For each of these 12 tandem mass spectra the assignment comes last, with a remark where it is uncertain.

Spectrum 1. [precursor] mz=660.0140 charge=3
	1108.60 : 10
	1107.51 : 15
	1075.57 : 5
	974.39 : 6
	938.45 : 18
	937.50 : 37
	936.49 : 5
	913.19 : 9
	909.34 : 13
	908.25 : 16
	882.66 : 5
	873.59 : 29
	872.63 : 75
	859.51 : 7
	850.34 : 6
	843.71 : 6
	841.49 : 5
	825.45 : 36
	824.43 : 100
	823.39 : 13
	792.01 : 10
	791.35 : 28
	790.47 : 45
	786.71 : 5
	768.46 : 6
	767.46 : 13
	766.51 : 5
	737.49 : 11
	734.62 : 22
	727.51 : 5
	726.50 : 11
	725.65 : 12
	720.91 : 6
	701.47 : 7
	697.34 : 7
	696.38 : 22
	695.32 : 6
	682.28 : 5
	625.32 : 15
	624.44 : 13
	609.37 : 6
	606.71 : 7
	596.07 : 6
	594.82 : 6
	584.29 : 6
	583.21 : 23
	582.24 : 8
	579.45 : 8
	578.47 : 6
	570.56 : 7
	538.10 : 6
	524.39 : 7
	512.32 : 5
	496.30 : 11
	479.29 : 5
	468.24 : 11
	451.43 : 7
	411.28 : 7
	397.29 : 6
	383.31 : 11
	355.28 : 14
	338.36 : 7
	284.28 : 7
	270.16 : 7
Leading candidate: YAYIQVTHVIPFFDEK(+8)
Certainty: 0.98
Precursor error: +3.7 ppm
Matched intensity: 21%
Protein: Dedicator of cytokinesis protein 9 (DOCK9, Q9BZ29)
Observed mass: 1977.020 Da
Fragment annotation: 284.28 = y2, 570.56 = y9²⁺, 734.62 = y12²⁺, 872.63 = y14²⁺, 908.25 = y15²⁺, 1075.57 = b9, 594.82 = b10²⁺, 790.47 = y6 or b13²⁺

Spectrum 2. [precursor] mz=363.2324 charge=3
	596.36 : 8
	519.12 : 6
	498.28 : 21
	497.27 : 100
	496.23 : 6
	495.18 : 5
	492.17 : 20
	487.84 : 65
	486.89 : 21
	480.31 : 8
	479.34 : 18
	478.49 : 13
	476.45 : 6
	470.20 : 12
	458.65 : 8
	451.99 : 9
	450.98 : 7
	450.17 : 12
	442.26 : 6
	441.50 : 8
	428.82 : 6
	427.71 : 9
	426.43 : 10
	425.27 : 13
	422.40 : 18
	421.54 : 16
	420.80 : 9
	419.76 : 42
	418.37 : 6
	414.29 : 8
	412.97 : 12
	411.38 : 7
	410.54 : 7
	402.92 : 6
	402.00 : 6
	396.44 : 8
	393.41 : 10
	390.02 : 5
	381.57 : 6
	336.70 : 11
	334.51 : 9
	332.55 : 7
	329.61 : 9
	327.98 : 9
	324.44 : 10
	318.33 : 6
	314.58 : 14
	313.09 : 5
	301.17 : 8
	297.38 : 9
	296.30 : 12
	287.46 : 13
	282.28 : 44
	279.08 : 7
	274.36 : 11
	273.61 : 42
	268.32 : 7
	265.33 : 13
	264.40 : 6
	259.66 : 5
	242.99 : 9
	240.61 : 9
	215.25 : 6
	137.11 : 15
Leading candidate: LK(+8)NQVTQLK(+8)
Certainty: 0.99
Precursor error: +2.0 ppm
Matched intensity: 34%
Protein: C-1-tetrahydrofolate synthase, cytoplasmic (MTHFD1, P11586)
Observed mass: 1086.675 Da
Fragment annotation: 268.32 = y2, 497.27 = y4, 596.36 = y5, 419.76 = y7²⁺, 487.84 = y8²⁺, 492.17 = b4, 296.30 = b5²⁺, 137.11 = y1-H2O, 498.28 = y4 iso1

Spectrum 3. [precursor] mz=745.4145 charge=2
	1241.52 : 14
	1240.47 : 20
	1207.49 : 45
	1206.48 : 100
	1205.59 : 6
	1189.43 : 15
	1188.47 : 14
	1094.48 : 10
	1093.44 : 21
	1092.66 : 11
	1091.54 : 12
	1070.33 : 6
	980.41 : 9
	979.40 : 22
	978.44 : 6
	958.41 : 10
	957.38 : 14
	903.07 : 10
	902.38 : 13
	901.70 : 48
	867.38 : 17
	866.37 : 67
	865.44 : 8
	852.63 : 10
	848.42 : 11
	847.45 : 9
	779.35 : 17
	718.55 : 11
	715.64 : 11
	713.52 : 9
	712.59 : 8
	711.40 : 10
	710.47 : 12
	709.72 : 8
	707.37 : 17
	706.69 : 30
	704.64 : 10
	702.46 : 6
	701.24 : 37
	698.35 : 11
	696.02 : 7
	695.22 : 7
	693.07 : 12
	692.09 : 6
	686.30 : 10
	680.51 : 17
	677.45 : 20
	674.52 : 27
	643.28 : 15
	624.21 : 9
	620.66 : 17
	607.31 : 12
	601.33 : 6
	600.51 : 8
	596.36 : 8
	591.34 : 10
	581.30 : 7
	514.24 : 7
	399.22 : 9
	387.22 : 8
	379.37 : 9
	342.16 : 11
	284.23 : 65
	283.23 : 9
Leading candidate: K(+8)LFNLSK(+8)EDDVR(+10)
Certainty: 0.99
Precursor error: -0.1 ppm
Matched intensity: 54%
Protein: Small ribosomal subunit protein eS6 (RPS6, P62753)
Observed mass: 1488.814 Da
Fragment annotation: 284.23 = y2, 399.22 = y3, 514.24 = y4, 643.28 = y5, 779.35 = y6, 866.37 = y7, 979.40 = y8, 1093.44 = y9, 1240.47 = y10, 620.66 = y10²⁺, 677.45 = y11²⁺, 624.21 = b5, 847.45 = b7, 1091.54 = b9, 1206.48 = b10, 848.42 = y7-H2O, 607.31 = b5-NH3, 1188.47 = b10-H2O, 1189.43 = b10-NH3, 596.36 = a5, 867.38 = y7 iso1, 980.41 = y8 iso1, 1094.48 = y9 iso1, 1207.49 = b10 iso1, 1241.52 = y10 iso1

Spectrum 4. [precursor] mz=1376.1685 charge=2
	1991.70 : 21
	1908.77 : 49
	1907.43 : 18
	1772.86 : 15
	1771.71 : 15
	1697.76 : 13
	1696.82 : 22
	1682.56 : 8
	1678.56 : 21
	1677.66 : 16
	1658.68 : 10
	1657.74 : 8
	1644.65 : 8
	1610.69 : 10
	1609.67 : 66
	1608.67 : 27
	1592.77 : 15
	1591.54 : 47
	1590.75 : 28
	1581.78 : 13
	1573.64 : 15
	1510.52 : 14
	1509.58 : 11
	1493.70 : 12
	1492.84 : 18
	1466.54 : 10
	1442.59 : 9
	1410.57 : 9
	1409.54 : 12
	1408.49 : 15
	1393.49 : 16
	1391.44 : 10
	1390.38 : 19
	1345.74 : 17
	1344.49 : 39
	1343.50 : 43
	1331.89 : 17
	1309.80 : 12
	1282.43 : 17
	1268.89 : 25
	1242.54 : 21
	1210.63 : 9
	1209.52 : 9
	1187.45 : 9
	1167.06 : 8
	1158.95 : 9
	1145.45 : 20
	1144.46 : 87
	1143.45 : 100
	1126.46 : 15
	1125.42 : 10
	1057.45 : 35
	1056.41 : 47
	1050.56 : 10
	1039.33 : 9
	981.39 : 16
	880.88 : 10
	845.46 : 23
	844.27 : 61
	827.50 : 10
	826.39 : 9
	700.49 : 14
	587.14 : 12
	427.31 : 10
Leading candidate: TNHIGHTGYLNTVTVSPDGSLC(cam)ASGGK(+8)
Certainty: 0.90
Precursor error: +1.9 ppm
Matched intensity: 49%
Protein: Small ribosomal subunit protein RACK1 (RACK1, P63244)
Observed mass: 2750.322 Da
Fragment annotation: 587.14 = y6, 844.27 = y9, 1056.41 = y11, 1143.45 = y12, 1242.54 = y13, 1343.50 = y14, 1442.59 = y15, 1657.74 = y17, 981.39 = b9, 1408.49 = b13, 1509.58 = b14, 1608.67 = b15, 1039.33 = y11-NH3, 1125.42 = y12-H2O, 1126.46 = y12-NH3, 1590.75 = b15-H2O, 1677.66 = b16-H2O, 845.46 = y9 iso1, 1057.45 = y11 iso1, 1144.46 = y12 iso1, 1344.49 = y14 iso1, 1409.54 = b13 iso1, 1658.68 = y17 iso1

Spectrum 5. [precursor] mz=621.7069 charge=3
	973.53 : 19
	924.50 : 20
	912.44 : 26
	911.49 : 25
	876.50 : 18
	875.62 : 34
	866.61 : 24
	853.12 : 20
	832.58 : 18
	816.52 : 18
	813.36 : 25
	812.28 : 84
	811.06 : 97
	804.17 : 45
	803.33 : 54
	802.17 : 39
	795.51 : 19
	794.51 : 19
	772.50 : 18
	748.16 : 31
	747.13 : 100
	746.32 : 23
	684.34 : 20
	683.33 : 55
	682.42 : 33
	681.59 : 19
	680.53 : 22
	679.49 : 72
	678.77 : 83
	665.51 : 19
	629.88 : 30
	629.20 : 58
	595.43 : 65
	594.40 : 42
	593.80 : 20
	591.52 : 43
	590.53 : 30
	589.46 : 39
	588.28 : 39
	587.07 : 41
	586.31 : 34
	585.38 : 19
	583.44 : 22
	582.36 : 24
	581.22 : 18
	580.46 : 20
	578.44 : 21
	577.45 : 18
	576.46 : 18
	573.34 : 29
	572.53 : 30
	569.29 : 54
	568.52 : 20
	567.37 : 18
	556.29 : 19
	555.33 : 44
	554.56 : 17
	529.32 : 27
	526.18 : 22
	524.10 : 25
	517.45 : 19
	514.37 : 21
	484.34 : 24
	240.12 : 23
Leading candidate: GTVIK(+8)VPLK(+8)VEQANNAR(+10)
Certainty: 0.99
Precursor error: +2.2 ppm
Matched intensity: 30%
Protein: Unconventional myosin-VI (MYO6, Q9UM54)
Observed mass: 1862.099 Da
Fragment annotation: 484.34 = y4, 555.33 = y5, 683.33 = y6, 911.49 = y8, 629.20 = y11²⁺, 678.77 = y12²⁺, 747.13 = y13²⁺, 803.33 = y14²⁺, 853.12 = y15²⁺, 569.29 = y15³⁺, 816.52 = b8, 240.12 = b3-H2O, 517.45 = b10-H2O²⁺, 556.29 = y5 iso1, 684.34 = y6 iso1

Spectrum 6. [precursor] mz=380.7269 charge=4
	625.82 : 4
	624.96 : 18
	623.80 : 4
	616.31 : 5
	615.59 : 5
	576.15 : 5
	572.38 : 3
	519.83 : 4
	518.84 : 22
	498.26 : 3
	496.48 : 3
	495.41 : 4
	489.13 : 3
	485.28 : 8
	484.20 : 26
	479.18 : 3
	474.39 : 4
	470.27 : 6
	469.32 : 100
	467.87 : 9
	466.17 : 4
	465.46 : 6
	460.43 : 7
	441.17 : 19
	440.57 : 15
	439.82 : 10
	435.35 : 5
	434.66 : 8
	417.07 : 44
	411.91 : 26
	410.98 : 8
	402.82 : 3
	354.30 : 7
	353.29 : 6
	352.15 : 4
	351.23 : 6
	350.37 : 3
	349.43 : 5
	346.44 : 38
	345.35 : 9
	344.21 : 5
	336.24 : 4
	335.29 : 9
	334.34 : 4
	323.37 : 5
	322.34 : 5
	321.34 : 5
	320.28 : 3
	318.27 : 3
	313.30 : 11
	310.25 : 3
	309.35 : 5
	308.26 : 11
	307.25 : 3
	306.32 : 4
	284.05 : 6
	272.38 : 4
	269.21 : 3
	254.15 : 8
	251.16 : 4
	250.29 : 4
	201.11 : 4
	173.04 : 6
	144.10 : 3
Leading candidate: VTAPDVDLHLK(+8)APK(+8)
Certainty: 0.99
Precursor error: +2.9 ppm
Matched intensity: 52%
Protein: Neuroblast differentiation-associated protein AHNAK (AHNAK, Q09666)
Observed mass: 1518.878 Da
Fragment annotation: 572.38 = y5, 411.91 = y7²⁺, 469.32 = y8²⁺, 313.30 = y8³⁺, 518.84 = y9²⁺, 346.44 = y9³⁺, 624.96 = y11²⁺, 417.07 = y11³⁺, 201.11 = b2, 484.20 = b5, 254.15 = b3-H2O, 485.28 = b5 iso1

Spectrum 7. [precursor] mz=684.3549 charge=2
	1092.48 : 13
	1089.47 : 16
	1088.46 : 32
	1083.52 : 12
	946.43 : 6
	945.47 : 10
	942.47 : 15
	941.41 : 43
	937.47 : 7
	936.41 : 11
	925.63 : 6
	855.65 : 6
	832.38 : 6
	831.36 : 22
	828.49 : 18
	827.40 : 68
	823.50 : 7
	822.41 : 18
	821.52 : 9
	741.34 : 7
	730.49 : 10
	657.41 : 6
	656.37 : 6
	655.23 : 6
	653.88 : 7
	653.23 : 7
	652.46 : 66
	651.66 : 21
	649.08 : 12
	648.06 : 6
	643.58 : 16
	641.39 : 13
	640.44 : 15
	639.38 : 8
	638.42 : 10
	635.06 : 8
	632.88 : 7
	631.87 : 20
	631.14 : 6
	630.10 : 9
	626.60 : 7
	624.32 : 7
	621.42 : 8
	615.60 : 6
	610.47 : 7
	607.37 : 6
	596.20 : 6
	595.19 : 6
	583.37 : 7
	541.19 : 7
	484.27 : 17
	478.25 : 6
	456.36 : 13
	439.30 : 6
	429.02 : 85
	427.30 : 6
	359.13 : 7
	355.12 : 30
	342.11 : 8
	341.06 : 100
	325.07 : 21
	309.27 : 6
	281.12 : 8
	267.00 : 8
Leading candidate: M(ox)K(+4)FNPFVTSDR(+6)
Certainty: 0.99
Precursor error: +0.3 ppm
Matched intensity: 25%
Observed mass: 1366.695 Da
Fragment annotation: 484.27 = y4, 583.37 = y5, 730.49 = y6, 827.40 = y7, 941.41 = y8, 1088.46 = y9, 427.30 = b3, 541.19 = b4, 638.42 = b5, 828.49 = y7 iso1, 942.47 = y8 iso1, 1089.47 = y9 iso1

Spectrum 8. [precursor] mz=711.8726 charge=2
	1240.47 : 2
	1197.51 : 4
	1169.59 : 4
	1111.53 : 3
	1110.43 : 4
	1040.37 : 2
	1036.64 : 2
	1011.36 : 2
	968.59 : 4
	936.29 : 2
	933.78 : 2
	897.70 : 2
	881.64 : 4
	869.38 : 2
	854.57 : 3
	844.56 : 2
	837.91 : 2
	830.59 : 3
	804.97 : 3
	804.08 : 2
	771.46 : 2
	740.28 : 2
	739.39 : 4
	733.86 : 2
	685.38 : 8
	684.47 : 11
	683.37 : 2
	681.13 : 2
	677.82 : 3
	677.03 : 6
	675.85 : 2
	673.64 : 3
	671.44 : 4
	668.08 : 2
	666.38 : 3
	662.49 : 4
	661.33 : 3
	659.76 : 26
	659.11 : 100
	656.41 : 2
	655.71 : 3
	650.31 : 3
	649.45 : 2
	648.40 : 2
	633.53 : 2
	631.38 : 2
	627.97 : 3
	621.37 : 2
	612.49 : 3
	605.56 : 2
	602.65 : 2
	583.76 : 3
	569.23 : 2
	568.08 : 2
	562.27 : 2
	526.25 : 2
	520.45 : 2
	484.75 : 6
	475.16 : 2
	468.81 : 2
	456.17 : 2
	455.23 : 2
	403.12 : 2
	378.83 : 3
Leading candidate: SR(+10)SDIDVNAAASAK(+8)
Certainty: 0.99
Precursor error: +5.4 ppm
Matched intensity: 48%
Protein: CLIP-associating protein 1 (CLASP1, Q7Z460)
Observed mass: 1421.731 Da
Fragment annotation: 455.23 = y5, 526.25 = y6, 739.39 = y8, 854.57 = y9, 456.17 = b4, 684.47 = b6, 968.59 = b9, 1110.43 = b11, 1197.51 = b12, 659.11 = y13-H2O²⁺, 666.38 = b6-H2O, 656.41 = a6, 740.28 = y8 iso1, 1111.53 = b11 iso1

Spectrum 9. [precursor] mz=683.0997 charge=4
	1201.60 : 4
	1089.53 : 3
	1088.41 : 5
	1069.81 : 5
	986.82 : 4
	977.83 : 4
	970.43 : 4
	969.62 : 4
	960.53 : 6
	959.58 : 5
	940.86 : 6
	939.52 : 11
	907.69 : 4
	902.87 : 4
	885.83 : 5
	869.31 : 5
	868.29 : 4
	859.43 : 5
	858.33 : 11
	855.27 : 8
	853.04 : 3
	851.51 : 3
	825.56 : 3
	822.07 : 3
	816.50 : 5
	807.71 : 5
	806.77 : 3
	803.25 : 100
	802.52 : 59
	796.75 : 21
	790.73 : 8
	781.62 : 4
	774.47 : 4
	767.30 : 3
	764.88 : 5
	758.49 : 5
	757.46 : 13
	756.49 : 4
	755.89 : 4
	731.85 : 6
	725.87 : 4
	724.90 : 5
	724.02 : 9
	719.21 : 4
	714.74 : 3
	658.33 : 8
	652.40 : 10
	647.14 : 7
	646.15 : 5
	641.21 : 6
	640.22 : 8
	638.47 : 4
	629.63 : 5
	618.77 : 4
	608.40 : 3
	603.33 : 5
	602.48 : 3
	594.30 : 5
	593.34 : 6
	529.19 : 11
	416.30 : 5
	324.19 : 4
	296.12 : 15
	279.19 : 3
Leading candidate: C(cam)YPDR(+10)VDYVDK(+8)VLETTVEIFNK(+8)
Certainty: 0.99
Precursor error: +2.5 ppm
Matched intensity: 43%
Protein: Vacuolar protein sorting-associated protein 35 (VPS35, Q96QK1)
Observed mass: 2728.370 Da
Fragment annotation: 416.30 = y3, 529.19 = y4, 658.33 = y5, 757.46 = y6, 858.33 = y7, 959.58 = y8, 1201.60 = y10, 907.69 = y15²⁺, 803.25 = y20³⁺, 324.19 = b2, 796.75 = y20-H2O³⁺, 652.40 = b16-H2O³⁺, 296.12 = a2, 758.49 = y6 iso1, 859.43 = y7 iso1

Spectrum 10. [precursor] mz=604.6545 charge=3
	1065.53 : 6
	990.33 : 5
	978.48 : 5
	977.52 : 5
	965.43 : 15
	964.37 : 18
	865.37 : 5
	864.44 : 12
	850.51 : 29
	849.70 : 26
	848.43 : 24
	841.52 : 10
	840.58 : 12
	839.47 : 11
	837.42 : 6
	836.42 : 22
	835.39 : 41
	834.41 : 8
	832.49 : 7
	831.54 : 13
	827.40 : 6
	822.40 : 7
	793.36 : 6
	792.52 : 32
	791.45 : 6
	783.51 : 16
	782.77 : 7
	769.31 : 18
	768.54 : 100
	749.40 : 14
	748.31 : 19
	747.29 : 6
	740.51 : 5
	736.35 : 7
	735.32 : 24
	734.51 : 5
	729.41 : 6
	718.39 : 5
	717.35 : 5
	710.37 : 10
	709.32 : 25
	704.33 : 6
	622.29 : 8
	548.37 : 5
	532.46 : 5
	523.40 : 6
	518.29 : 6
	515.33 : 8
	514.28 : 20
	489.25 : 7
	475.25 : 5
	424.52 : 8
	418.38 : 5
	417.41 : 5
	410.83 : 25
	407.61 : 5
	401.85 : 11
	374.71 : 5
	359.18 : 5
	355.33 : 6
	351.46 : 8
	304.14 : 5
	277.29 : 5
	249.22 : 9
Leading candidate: IDTR(+6)NELESYAYSLK(+4)
Certainty: 0.99
Precursor error: +3.9 ppm
Matched intensity: 39%
Protein: Endoplasmic reticulum chaperone BiP (HSPA5, P11021)
Observed mass: 1810.942 Da
Fragment annotation: 514.28 = y4, 748.31 = y6, 374.71 = y6²⁺, 835.39 = y7, 418.38 = y7²⁺, 964.37 = y8, 792.52 = y13²⁺, 849.70 = y14²⁺, 735.32 = b6, 848.43 = b7, 424.52 = b7²⁺, 977.52 = b8, 831.54 = b14²⁺, 783.51 = y13-H2O²⁺, 475.25 = b4-NH3, 717.35 = b6-H2O, 822.40 = b14-H2O²⁺, 515.33 = y4 iso1, 736.35 = b6 iso1, 836.42 = y7 iso1

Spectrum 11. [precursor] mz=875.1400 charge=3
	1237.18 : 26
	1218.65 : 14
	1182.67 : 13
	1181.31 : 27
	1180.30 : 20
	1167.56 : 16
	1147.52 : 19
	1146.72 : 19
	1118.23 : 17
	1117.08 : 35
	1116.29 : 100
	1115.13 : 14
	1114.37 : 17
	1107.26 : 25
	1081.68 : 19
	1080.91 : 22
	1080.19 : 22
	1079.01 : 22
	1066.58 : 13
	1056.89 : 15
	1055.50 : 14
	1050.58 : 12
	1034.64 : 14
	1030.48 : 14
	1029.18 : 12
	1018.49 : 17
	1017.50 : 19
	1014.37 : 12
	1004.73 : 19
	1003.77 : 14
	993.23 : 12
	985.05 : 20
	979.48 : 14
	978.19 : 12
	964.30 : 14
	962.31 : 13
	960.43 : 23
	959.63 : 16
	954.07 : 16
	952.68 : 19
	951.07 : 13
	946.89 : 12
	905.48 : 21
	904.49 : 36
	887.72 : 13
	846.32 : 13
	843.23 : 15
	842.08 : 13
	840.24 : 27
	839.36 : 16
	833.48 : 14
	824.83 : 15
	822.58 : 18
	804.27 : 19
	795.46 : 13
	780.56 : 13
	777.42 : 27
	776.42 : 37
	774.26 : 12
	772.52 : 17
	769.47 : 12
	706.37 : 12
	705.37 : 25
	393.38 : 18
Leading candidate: K(+4)LEGDSTDLSDQIAELQAQIAELK(+4)
Certainty: 0.75
Close rivals: another sequence or form (0.25)
Observed mass: 2622.398 Da
Fragment annotation: 705.37 = y6, 776.42 = y7, 904.49 = y8, 1017.50 = y9, 1146.72 = y10, 887.72 = y16²⁺, 1050.58 = b10, 960.43 = b18²⁺, 1116.29 = b21²⁺, 1147.52 = b11-H2O, 1237.18 = b23²⁺ or y23-H2O²⁺, 706.37 = y6 iso1, 905.48 = y8 iso1

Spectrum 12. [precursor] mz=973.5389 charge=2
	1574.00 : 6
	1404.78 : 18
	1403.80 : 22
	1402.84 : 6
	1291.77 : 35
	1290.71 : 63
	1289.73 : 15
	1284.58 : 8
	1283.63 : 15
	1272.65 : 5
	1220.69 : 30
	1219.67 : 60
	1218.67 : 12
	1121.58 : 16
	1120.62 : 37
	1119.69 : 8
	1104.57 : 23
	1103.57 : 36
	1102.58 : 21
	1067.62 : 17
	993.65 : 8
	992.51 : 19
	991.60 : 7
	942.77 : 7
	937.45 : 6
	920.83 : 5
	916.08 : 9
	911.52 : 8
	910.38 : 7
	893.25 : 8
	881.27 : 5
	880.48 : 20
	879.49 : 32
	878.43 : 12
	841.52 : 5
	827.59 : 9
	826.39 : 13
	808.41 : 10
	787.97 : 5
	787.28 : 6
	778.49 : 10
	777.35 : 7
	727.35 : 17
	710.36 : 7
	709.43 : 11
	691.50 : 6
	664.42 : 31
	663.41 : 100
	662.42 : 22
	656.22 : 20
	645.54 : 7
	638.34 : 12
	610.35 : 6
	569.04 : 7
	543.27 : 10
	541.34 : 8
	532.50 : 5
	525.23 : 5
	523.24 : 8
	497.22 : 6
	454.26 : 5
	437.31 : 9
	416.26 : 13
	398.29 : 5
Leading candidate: DAGEGLLAVQITDPEGK(+4)PK(+4)
Certainty: 0.99
Precursor error: +1.3 ppm
Matched intensity: 76%
Protein: Filamin-A (FLNA, P21333)
Observed mass: 1945.063 Da
Fragment annotation: 437.31 = y4, 663.41 = y6, 778.49 = y7, 879.49 = y8, 992.51 = y9, 1120.62 = y10, 1219.67 = y11, 610.35 = y11²⁺, 1290.71 = y12, 1403.80 = y13, 1574.00 = y15, 916.08 = y18²⁺, 543.27 = b6, 656.22 = b7, 727.35 = b8, 826.39 = b9, 1067.62 = b11, 1283.63 = b13, 1102.58 = y10-H2O, 1103.57 = y10-NH3, 1272.65 = y12-H2O, 525.23 = b6-H2O, 638.34 = b7-H2O, 709.43 = b8-H2O, 808.41 = b9-H2O, 937.45 = b10-NH3, 664.42 = y6 iso1, 710.36 = b8-H2O iso1, 827.59 = b9 iso1, 993.65 = y9 iso1, 1104.57 = y10-NH3 iso1, 1121.58 = y10 iso1, 1220.69 = y11 iso1, 1284.58 = b13 iso1, 1291.77 = y12 iso1, 1404.78 = y13 iso1

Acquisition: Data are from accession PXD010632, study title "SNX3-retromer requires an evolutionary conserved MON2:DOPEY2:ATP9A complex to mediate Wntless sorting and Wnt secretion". The sample material stems from Homo sapiens. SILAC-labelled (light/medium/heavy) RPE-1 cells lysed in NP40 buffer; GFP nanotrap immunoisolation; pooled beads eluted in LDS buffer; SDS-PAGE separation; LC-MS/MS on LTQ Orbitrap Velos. Recorded for this sample: strain: RPE-1; material: cell lysate; extract: GFP nanotrap immunoprecipitation; silac channels: GFP (light), GFP-SNX3 (medium), GFP-SNX12 (heavy). The enzyme used for digestion was trypsin. Setup: LTQ Orbitrap Velos, CID. Fragments were measured at unit resolution, so match them within 0.5 m/z.